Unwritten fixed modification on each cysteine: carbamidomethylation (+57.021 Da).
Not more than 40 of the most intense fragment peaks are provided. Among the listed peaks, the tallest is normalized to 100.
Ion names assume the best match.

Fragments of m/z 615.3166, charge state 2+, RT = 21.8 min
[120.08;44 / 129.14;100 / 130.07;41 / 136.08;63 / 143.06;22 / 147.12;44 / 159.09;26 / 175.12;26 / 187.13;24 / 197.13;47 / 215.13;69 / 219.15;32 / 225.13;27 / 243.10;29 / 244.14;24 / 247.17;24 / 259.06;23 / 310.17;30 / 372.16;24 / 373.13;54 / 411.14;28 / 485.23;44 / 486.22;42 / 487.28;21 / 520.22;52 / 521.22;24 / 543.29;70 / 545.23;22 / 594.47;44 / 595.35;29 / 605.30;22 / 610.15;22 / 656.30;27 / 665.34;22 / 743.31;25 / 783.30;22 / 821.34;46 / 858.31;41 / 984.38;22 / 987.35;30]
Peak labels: y1 (147.12), a2 (215.13), b2-H2O (225.13), b2 (243.10), y2-NH3 (259.06), y5 (543.29), y6 (656.30), y7 (743.31), y8 (858.31), y9 (987.35)
Putative peptide: ELEDSLGPLEK (0.98)
PTMs: none; Elemental formula: C53H88N12O21; Precursor mass error: -0.0 ppm; Share of listed intensity explained: 27%; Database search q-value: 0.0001; Protein's organism: Drosophila melanogaster; Neutral mass: 1228.619 Da; Order taken from the database: E1-L2, G7-E10

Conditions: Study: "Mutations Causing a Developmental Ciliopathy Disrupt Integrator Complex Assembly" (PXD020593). Species listed for the study: Drosophila melanogaster and Homo sapiens. Sample details: strain: S2. The proteins underwent trypsin digestion. Tandem mass spectra were obtained on Orbitrap Fusion. Fragment tolerance: 0.5 m/z.